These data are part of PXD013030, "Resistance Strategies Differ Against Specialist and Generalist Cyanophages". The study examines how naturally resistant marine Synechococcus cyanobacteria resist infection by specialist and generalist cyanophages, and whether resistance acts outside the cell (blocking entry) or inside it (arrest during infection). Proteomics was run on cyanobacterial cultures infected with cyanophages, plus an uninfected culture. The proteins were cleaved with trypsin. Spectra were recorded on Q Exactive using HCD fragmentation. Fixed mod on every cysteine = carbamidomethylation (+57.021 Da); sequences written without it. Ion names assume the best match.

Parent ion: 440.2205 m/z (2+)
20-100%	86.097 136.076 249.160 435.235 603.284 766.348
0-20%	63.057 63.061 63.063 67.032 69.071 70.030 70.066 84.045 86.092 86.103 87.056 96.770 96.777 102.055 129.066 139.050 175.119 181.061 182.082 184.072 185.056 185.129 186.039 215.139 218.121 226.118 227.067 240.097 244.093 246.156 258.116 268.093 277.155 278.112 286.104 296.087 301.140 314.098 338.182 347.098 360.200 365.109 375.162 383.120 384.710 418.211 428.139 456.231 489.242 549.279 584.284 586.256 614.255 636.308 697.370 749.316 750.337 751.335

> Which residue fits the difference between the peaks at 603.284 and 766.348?
Taking the difference yields 163.064, in agreement with tyrosine (Y), residue mass 163.063.

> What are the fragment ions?
y1 at 175.119, y2 at 246.156, y3 at 360.200, y4 at 489.242, y5 at 603.284, y6 at 766.348, b2 at 277.155, y5-NH3 at 586.256, y6-NH3 at 749.316, y6-NH3++ at 375.162, a2 at 249.160, int. NE at 244.093, int. YN at 278.112, Imm-E-H2O at 84.045, Imm-L/I at 86.097, Imm-N at 87.056, Imm-E at 102.055, Imm-Y at 136.076

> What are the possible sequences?
IYNENAR
P(correct): 99%

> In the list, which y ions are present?
y1, y2, y3, y4, y5 and y6.

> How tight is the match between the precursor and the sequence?
Theoretical m/z 440.2196; mass error +2.1 ppm.

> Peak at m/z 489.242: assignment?
The identity of the m/z 489.242 peak is y4: the last 4 residues (ENAR), charge 1+.